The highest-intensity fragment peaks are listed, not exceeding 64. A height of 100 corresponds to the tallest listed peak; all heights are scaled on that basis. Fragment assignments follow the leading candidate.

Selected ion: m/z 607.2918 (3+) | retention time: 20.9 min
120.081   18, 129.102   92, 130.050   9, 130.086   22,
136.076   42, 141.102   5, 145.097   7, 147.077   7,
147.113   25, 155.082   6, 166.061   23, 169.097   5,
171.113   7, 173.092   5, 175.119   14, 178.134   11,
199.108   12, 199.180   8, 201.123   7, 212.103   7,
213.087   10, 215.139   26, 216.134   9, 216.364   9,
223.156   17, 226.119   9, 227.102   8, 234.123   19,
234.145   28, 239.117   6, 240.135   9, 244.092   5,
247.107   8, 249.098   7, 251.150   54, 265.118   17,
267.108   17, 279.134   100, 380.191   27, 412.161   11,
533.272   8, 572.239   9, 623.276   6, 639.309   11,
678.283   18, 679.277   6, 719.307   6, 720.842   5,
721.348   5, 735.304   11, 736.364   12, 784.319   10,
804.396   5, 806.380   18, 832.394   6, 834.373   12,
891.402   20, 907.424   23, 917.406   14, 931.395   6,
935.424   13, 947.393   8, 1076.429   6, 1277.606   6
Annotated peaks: y1 +K at 147.113, y2 +S at 234.145, y9^2 at 533.272, y11 +PD at 1277.606, y11^2 at 639.309, y12^2 +Y at 720.842, b2 +LH at 251.150, b3 +E at 380.191, y1-H2O at 129.102, y1-NH3 at 130.086, y2-H2O at 216.134, a2 at 223.156, immonium F at 120.081, immonium Y at 136.076, y12^2 isotope at 721.348
Suggested sequence: LHEYPDGNREDFLSK
How sure: 0.90
Competing matches: none
Mods: none; Elemental formula: C80H118N22O27; Monoisotopic mass: 1818.8537 Da; Precursor mass error: -0.1 ppm; Backbone bonds with an ion: 6 of 14; Source protein: Putative 2-hydroxyacid dehydrogenase (AA0117_g5090, A0A4Q4NIU2); Position in protein: 29-43; Neutral mass: 1818.854 Da; Residues the ladder does not order: L1-H2, P5-D6, G7-L13

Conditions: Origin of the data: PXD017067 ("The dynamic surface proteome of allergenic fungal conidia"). The enzyme used for digestion was trypsin. Which instrument? Q Exactive.